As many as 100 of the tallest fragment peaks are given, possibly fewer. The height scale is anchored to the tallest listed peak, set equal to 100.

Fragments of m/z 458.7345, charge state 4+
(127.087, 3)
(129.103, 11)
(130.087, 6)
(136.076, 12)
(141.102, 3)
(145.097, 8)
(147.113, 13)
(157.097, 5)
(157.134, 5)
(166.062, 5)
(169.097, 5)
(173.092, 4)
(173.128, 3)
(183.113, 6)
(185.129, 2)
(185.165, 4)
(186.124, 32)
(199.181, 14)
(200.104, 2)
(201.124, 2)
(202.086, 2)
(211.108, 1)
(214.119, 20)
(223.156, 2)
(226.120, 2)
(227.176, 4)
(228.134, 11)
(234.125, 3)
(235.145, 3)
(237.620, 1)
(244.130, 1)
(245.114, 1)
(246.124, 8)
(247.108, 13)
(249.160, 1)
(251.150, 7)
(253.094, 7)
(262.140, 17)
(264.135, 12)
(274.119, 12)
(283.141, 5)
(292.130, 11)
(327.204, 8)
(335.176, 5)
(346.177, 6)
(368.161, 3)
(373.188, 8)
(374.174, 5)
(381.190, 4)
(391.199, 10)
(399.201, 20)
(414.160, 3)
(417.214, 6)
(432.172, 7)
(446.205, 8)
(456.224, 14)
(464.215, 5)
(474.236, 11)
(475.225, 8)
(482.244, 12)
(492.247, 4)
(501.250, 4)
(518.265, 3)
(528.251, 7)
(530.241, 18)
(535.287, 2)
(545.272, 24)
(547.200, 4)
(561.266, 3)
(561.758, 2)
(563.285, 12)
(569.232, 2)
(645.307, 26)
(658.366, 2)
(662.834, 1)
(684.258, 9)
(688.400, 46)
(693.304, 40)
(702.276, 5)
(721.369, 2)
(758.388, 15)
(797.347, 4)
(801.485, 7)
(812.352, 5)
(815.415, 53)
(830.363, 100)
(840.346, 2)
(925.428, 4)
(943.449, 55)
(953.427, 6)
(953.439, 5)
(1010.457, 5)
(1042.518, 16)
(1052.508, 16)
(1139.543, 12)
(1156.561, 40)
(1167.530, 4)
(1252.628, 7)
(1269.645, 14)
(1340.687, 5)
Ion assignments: 147.113 (y(1)) | 262.140 (y(2)) | 399.201 (y(3)) | 200.104 (y(3)²⁺) | 530.241 (y(4)) | 693.304 (y(5)) | 830.363 (y(6)) | 943.449 (y(7)) | 1042.518 (y(8)) | 1156.561 (y(9)) | 1269.645 (y(10)) | 1340.687 (y(11)) | 721.369 (y(12)²⁺) | 292.130 (b(2)) | 391.199 (b(3)) | 492.247 (b(4)) | 563.285 (b(5)) | 129.103 (y(1)-H2O) | 130.087 (y(1)-NH3) | 244.130 (y(2)-H2O) | 245.114 (y(2)-NH3) | 381.190 (y(3)-H2O) | 812.352 (y(6)-H2O) | 1139.543 (y(9)-NH3) | 1252.628 (y(10)-NH3) | 274.119 (b(2)-H2O) | 373.188 (b(3)-H2O) | 374.174 (b(3)-NH3) | 474.236 (b(4)-H2O) | 475.225 (b(4)-NH3) | 545.272 (b(5)-H2O) | 264.135 (a(2)) | 535.287 (a(5)) | 145.097 (int. TA-CO) | 157.134 (int. AL-CO) | 173.092 (int. TA) | 173.128 (int. VT-CO) | 183.113 (int. VT-H2O) | 185.129 (int. AL) | 186.124 (int. NV-CO) | 201.124 (int. VT) | 214.119 (int. NV) | 223.156 (int. IH-CO) | 228.134 (int. LN) | 251.150 (int. IH) | 253.094 (int. HD) | 327.204 (int. LNV) | 432.172 (int. HYM) | 547.200 (int. YMHD) | 569.232 (int. HYMH) | 136.076 (imm. Y)
Sequence: QYVTALNVIHYMHDK
Match confidence: 99%
Modifications: none
Elemental formula: C83H126N22O23S
Monoisotopic mass: 1830.9087 Da
Mass error: +0.1 ppm
Backbone bonds with an ion: 13 of 14
Measured neutral mass: 1830.909 Da

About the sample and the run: Sampled organism(s): Enterobacter cloacae. The study tests whether the membrane-permeabilizing enhancer NV716 lets oxadiazolone (OX) and cyclipostin/cyclophostin (CyC) inhibitors act on Enterobacter cloacae. It identifies their protein targets by click-chemistry activity-based protein profiling. Cultures were treated with alkyne probes iBPyneOX or CyC32yne plus NV716, or DMSO plus NV716 as the control. Biotin-clicked proteins were enriched on streptavidin and compared by label-free quantification. Recorded for this sample: strain: ATCC 23355; material: cell lysate; extract: streptavidin enrichment of click-labelled proteins. Enzymatic digestion was performed using trypsin. These spectra were measured on Q Exactive Plus. Fragment m/z values are singly charged equivalents where a charge could be assigned, and as recorded otherwise.